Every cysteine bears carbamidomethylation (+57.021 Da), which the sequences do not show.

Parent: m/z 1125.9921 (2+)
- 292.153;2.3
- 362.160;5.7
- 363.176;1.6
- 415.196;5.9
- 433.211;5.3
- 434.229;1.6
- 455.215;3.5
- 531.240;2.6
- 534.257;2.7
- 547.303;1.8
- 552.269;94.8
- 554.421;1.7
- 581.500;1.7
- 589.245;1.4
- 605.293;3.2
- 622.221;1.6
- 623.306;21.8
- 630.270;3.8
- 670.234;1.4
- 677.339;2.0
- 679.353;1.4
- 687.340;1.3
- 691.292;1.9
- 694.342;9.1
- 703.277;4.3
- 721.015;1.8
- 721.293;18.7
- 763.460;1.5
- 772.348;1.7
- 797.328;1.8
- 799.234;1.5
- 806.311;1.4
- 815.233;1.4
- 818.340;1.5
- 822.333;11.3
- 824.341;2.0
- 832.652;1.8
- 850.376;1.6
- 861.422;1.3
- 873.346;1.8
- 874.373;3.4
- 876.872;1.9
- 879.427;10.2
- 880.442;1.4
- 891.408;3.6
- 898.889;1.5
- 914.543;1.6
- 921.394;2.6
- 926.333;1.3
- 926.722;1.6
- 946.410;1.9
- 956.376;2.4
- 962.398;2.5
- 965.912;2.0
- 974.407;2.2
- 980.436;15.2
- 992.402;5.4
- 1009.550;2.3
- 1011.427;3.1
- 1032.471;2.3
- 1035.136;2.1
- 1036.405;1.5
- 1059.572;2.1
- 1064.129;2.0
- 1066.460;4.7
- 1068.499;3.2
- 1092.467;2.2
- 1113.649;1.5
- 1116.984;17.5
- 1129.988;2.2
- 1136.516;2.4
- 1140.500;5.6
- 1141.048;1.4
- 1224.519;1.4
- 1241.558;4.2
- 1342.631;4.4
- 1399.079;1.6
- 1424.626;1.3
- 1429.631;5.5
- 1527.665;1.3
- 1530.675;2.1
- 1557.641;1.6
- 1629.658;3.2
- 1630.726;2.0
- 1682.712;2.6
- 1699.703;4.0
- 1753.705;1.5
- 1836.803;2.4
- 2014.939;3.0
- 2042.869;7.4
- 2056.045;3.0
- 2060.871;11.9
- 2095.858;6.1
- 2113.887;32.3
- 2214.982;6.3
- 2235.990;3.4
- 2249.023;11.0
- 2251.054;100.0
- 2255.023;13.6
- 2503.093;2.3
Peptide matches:
  SDASTCVTSTTCTGQAAPYTAT [confident, 99%]
Calculated monoisotopic mass: 2249.9416 Da | Precursor mass error: +12.4 ppm | Bonds covered: 12 of 21 | Cleavage: one end was not made by the enzyme
Marked peaks:
| m/z | ion |
|---|---|
| 292.153 | y3 |
| 433.211 | int(APYT) |
| 455.215 | y4 |
| 534.257 | y5-H2O |
| 552.269 | y5 |
| 605.293 | y6-H2O |
| 622.221 | b6 |
| 623.306 | y6 |
| 694.342 | y7 |
| 703.277 | b7-H2O |
| 721.293 | b7 |
| 822.333 | b8 |
| 861.422 | y9-H2O |
| 879.427 | y9 |
| 992.402 | b10-H2O |
| 1116.984 | p-H2O^2+ |
| 1140.500 | y11 |
| 1224.519 | y12-NH3 |
| 1241.558 | y12 |
| 1429.631 | y14 |
| 1530.675 | y15 |
| 1557.641 | b15 |
| 1699.703 | b17 |
| 2042.869 | b20-H2O |
| 2060.871 | b20 |
| 2113.887 | b21-H2O |

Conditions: In terms of species, the sample is from Phytophthora nicotianae. Peptides were generated by digestion with trypsin. The spectra were recorded on timsTOF Pro.